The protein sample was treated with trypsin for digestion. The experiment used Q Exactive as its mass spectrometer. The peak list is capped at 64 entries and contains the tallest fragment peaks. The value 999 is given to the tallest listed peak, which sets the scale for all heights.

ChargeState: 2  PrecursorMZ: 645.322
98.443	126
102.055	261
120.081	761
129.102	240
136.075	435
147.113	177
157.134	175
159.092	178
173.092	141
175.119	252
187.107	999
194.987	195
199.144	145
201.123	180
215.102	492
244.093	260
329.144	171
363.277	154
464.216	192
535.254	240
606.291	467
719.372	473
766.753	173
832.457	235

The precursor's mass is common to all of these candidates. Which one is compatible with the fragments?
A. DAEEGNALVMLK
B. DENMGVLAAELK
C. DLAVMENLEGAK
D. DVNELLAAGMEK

D

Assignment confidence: almost certain
Peak identities: immonium E 102.055; y1-H2O 129.102; y1 147.113; a2 187.107; b2 215.102; int NE 244.093; b3 329.144; y4 464.216; y5 535.254; y6 606.291; y7 719.372; y8 832.457